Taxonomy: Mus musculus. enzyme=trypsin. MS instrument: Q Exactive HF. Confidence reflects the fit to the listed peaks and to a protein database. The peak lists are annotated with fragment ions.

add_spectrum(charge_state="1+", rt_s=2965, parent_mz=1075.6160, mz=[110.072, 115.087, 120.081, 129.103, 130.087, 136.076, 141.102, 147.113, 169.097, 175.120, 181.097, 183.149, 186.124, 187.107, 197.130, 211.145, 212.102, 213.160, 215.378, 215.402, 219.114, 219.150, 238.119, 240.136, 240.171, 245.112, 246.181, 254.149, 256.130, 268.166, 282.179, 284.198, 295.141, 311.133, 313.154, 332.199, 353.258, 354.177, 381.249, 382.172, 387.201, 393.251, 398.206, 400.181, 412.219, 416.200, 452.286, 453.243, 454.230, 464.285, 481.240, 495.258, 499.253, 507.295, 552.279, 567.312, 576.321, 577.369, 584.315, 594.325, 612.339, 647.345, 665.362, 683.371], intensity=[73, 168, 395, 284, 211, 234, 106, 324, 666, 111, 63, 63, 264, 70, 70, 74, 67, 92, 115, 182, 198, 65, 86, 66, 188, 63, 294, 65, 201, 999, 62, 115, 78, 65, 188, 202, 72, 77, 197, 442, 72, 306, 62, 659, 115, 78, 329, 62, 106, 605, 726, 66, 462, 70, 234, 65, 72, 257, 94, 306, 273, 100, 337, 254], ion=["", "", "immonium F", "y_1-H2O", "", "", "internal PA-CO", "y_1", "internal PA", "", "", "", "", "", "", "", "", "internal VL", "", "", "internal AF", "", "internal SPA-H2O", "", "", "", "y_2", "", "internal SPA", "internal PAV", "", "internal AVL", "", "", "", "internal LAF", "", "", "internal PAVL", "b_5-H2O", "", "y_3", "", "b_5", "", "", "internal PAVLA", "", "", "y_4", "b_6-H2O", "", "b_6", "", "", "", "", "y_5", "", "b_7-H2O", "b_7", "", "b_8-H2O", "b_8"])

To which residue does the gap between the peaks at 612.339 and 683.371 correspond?
Peak-to-peak difference 71.032; matches alanine (A), residue mass 71.037.

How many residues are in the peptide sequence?
The peptide has 11 residues.

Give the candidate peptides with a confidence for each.
SGSPAVLAFVK, 99%

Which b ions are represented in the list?
b5, b6, b7 and b8.

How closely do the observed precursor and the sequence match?
Theory gives m/z 1075.6146; the error is then +1.3 ppm.

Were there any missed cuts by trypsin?
Zero.